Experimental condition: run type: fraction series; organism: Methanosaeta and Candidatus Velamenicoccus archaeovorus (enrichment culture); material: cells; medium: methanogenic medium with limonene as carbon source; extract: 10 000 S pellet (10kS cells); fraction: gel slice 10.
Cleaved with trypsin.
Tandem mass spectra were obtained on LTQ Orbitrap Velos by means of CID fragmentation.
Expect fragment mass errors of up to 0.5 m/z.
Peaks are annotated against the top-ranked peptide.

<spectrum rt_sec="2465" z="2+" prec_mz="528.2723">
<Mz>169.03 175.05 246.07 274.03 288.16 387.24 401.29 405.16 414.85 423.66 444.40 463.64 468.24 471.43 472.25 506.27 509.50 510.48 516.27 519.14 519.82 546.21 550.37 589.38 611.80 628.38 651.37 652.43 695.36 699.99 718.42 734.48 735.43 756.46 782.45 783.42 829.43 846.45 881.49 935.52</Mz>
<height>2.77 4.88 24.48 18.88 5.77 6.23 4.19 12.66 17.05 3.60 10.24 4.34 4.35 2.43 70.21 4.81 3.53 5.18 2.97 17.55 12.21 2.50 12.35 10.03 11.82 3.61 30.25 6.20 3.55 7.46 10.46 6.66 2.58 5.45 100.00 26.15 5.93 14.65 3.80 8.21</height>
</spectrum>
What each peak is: 175.05 is y1, 246.07 is a2, 274.03 is b2, 288.16 is y2, 387.24 is y3, 405.16 is b3, 506.27 is b4, 519.14 is precursor-H2O++, 550.37 is y4, 651.37 is y5, 652.43 is y5 13C, 782.45 is y6, 783.42 is y6 13C
Top candidate: C[Propionamide]VMTYVLR
Confidence in the match: 99%
Could also be: none found
Modified residues: propionamide on C1
Mass error: -0.3 ppm
Bonds covered: 6 of 7
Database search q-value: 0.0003